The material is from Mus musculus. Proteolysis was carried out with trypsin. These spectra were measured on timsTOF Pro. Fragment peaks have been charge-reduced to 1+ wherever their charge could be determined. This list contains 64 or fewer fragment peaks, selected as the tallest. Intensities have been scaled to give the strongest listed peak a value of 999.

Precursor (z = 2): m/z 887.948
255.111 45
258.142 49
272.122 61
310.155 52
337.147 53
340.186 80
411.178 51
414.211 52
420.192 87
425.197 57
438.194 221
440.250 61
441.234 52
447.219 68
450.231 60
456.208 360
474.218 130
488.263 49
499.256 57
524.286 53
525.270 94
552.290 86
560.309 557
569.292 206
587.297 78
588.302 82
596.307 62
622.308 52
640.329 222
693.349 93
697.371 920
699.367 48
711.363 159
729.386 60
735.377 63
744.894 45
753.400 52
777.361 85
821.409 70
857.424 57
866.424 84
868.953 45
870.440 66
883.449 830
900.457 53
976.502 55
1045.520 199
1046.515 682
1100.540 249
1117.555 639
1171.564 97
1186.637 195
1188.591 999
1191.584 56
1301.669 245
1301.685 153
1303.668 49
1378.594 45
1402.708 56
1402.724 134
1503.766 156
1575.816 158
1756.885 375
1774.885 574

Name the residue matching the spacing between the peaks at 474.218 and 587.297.
The gap amounts to 113.079; the matching residue is leucine or isoleucine (L/I) at residue mass 113.084.

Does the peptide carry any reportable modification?
No modifications to list.

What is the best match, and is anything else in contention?
EAATTIAAYWHGTQVR
Assignment confidence: firm, 99%
Next best: n/a

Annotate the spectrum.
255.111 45 unassigned
258.142 49 unassigned
272.122 61 b3
310.155 52 unassigned
337.147 53 unassigned
340.186 80 unassigned
411.178 51 unassigned
414.211 52 unassigned
420.192 87 unassigned
425.197 57 unassigned
438.194 221 unassigned
440.250 61 unassigned
441.234 52 unassigned
447.219 68 unassigned
450.231 60 unassigned
456.208 360 b5-18
474.218 130 b5
488.263 49 unassigned
499.256 57 unassigned
524.286 53 unassigned
525.270 94 unassigned
552.290 86 unassigned
560.309 557 y5
569.292 206 b6-18
587.297 78 b6
588.302 82 unassigned
596.307 62 unassigned
622.308 52 unassigned
640.329 222 b7-18
693.349 93 y12-17^2
697.371 920 y6
699.367 48 unassigned
711.363 159 b8-18
729.386 60 b8
735.377 63 unassigned
744.894 45 unassigned
753.400 52 unassigned
777.361 85 unassigned
821.409 70 unassigned
857.424 57 unassigned
866.424 84 y7-17
868.953 45 unassigned
870.440 66 unassigned
883.449 830 y7
900.457 53 unassigned
976.502 55 unassigned
1045.520 199 unassigned
1046.515 682 y8
1100.540 249 y9-17
1117.555 639 y9
1171.564 97 y10-17
1186.637 195 unassigned
1188.591 999 y10
1191.584 56 unassigned
1301.669 245 y11
1301.685 153 unassigned
1303.668 49 unassigned
1378.594 45 unassigned
1402.708 56 unassigned
1402.724 134 y12
1503.766 156 y13
1575.816 158 unassigned
1756.885 375 unassigned
1774.885 574 parent

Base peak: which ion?
mz=1188.591; ion=y10; description=the last 10 residues (AAYWHGTQVR), charge 1+

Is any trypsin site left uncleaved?
It has none.